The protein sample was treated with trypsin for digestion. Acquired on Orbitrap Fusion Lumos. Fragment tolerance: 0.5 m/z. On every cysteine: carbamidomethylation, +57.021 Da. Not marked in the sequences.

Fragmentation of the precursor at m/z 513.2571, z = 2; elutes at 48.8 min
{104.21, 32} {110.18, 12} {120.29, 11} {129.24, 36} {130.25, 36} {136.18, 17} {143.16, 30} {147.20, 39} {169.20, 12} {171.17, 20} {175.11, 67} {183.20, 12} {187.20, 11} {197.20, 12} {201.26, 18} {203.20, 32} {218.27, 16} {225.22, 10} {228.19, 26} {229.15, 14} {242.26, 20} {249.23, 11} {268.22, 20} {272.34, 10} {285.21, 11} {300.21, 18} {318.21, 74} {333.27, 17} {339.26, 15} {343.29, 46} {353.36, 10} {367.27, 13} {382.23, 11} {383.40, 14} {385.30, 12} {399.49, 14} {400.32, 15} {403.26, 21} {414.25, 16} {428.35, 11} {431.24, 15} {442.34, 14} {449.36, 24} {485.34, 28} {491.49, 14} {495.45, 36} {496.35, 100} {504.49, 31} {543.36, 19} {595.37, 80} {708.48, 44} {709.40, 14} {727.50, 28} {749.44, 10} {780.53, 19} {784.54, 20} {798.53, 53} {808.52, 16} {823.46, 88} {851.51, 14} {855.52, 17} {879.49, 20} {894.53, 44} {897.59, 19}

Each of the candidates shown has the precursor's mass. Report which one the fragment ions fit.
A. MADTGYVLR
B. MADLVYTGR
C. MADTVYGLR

Candidate B.

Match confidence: near certain, 99%
Fragment assignments:
mz,ion
333.27,y_3
496.35,y_4
595.37,y_5
708.48,y_6
823.46,y_7
894.53,y_8
203.20,b_2
318.21,b_3
431.24,b_4
851.51,b_8
300.21,b_3-H2O
175.11,a_2 or y_1
403.26,a_4 or y_7-H2O²⁺
504.49,prec-H2O²⁺
136.18,imm Y
709.40,y_6 13C